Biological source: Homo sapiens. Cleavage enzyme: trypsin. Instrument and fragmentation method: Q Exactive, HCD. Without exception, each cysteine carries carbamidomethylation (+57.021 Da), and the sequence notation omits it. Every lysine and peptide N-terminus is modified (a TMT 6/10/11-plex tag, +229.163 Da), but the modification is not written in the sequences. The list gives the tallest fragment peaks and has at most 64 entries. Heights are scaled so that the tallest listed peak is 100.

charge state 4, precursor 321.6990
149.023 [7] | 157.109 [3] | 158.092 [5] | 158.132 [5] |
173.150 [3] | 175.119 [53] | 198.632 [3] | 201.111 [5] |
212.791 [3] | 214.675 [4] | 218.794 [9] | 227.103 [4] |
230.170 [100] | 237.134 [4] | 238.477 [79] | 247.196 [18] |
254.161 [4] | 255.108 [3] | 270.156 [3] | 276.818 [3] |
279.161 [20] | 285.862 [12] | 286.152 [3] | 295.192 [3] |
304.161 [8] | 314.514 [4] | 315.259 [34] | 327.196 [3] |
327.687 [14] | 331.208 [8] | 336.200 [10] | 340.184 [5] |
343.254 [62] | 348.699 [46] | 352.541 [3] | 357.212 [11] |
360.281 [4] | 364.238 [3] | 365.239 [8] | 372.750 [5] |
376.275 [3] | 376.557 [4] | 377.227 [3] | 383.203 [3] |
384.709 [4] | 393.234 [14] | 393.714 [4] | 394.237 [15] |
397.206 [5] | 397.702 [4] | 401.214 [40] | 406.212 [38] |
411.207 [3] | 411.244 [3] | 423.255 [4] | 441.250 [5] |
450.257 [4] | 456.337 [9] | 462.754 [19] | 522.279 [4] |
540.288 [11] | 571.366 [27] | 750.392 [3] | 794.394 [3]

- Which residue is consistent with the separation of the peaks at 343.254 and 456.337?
  A residue mass of 113.084, that of leucine or isoleucine (L/I), matches the observed gap of 113.083.

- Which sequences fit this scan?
  IIDRRPER [0.99]

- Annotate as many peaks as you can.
  157.109 y1-18, 158.092 y1-17, 175.119 y1, 201.111 y3^2, 227.103 PE internal, 230.170 whole tag, 238.477 y5^3, 254.161 RP internal, 270.156 y4-18^2, 276.818 y6^3, 279.161 y4^2, 286.152 y2-18, 295.192 b5^3, 304.161 y2, 314.514 y7^3, 315.259 a1, 343.254 b1, 348.699 y5-17^2, 357.212 y5^2, 364.238 b4^2, 383.203 y3-18, 401.214 y3, 406.212 y6-17^2, 456.337 b2, 462.754 y7-17^2, 540.288 y4-17, 571.366 b3

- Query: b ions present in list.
  b1, b2, b3, b4 and b5.

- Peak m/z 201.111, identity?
  The ion y3^2 accounts for m/z 201.111: the last 3 residues (PER), charge 2+.